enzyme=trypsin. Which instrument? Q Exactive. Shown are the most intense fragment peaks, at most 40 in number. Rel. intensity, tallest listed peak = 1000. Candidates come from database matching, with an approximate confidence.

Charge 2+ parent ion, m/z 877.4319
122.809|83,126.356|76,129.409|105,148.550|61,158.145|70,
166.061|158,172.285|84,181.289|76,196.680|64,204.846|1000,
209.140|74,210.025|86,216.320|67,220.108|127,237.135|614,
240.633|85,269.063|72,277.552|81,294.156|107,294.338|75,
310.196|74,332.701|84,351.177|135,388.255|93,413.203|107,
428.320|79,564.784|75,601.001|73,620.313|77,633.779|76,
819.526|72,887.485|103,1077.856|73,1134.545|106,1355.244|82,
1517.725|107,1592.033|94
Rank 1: VHGGPTASC[+57.0215]SPSLDLQK 0.90
Modified residues: carbamidomethylation on C9; Formula: C73H120N22O26S; Calculated mass: 1752.8465 Da; Error: +1.6 ppm; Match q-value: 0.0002
Labelled peaks:
| m/z | ion |
|---|---|
| 209.140 | a2 |
| 237.135 | b2 |
| 294.156 | b3 |
| 351.177 | b4 |
| 388.255 | y3 |
| 413.203 | internal-PSLD |
| 620.313 | b7 |
| 887.485 | y8 |
| 1134.545 | y10 |
| 1517.725 | y15 |